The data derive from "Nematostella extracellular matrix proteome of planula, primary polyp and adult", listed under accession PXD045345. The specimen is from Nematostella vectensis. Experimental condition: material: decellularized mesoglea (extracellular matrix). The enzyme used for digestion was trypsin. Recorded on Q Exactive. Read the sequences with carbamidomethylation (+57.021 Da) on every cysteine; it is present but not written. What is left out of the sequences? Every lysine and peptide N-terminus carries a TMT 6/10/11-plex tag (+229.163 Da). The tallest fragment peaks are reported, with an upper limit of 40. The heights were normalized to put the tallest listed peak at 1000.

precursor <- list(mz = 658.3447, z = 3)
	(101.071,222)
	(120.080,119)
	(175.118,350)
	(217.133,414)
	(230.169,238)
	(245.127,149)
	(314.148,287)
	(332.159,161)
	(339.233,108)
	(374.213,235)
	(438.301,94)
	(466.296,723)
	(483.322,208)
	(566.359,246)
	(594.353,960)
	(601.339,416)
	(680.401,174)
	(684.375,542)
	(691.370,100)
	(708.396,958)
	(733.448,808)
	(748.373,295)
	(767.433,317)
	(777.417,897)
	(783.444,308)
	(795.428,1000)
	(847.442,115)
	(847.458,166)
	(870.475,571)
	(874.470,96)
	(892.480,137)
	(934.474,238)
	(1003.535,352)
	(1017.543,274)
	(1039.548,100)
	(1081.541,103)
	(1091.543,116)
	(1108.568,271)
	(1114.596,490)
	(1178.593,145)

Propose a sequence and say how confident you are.
1) HVQNSPFSVM[Oxidation]VQAQR	near certain

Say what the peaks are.
101.071 -> immonium Q | 120.080 -> immonium F | 175.118 -> y1 | 217.133 -> int(PF-28) | 230.169 -> tag ion | 245.127 -> int(PF) | 314.148 -> int(SPF-18) | 332.159 -> int(SPF) | 339.233 -> a1 | 374.213 -> y3 | 438.301 -> a2 | 466.296 -> b2 | 566.359 -> a3 | 594.353 -> b3 | 601.339 -> y5 | 680.401 -> a4 | 684.375 -> y6-64 | 691.370 -> b4-17 | 708.396 -> b4 | 748.373 -> y6 | 767.433 -> a5 | 777.417 -> b5-18 | 783.444 -> y7-64 | 795.428 -> b5 | 847.442 -> y7 | 870.475 -> y8-64 | 874.470 -> b6-18 | 892.480 -> b6 | 934.474 -> y8 | 1017.543 -> y9-64 | 1039.548 -> b7 | 1081.541 -> y9 | 1108.568 -> b8-18 | 1114.596 -> y10-64 | 1178.593 -> y10